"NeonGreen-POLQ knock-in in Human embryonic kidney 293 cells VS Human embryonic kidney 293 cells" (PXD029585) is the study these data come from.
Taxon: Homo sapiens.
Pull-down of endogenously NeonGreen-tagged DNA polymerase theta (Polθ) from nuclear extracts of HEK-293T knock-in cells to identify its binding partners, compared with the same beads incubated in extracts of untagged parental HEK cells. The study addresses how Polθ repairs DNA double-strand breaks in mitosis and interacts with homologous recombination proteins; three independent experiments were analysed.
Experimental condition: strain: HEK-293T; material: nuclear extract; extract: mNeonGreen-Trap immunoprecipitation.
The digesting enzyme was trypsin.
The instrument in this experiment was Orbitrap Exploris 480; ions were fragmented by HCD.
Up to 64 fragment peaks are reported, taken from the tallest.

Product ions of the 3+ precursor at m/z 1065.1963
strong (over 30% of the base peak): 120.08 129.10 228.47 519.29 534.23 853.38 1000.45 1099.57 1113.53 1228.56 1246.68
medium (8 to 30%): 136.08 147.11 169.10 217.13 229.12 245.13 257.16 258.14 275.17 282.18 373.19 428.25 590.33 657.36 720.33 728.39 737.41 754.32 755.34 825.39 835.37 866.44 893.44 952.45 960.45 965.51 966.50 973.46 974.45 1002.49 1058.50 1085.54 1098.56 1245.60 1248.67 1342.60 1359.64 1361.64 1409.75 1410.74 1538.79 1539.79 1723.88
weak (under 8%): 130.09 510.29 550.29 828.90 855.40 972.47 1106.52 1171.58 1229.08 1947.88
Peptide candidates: {"DRFDGYVFLDNKGQEYPAIVEFAPFQK": "high"}
Theoretical neutral mass: 3192.5557 Da | Precursor error: +3.6 ppm | Backbone bonds with an ion: 20 of 26
Annotation: imm F = 120.08 | y(1)-H2O = 129.10 | y(1)-NH3 = 130.09 | imm Y = 136.08 | y(1) = 147.11 | internal PA = 169.10 | internal PF-CO = 217.13 | internal LD = 229.12 | internal PF = 245.13 | y(2)-H2O = 257.16 | y(2)-NH3 = 258.14 | y(2) = 275.17 | internal PAI = 282.18 | internal PFQ = 373.19 | internal PAIVE = 510.29 | y(4) = 519.29 | b(4) = 534.23 | y(5) = 590.33 | internal PAIVEF = 657.36 | y(6) = 737.41 | b(6) = 754.32 | a(7) = 825.39 | b(7)-H2O = 835.37 | b(7) = 853.38 | y(7) = 866.44 | y(8) = 965.51 | b(16)^2+ = 974.45 | b(8) = 1000.45 | b(18)^2+ = 1058.50 | a(9) = 1085.54 | b(19)-NH3^2+ = 1106.52 | b(9) = 1113.53 | b(10) = 1228.56 | b(21)^2+ = 1229.08 | y(11) = 1246.68 | b(11) = 1342.60 | y(12) = 1409.75 | y(13) = 1538.79 | y(26)^2+ = 1539.79 | y(15) = 1723.88 | b(16) = 1947.88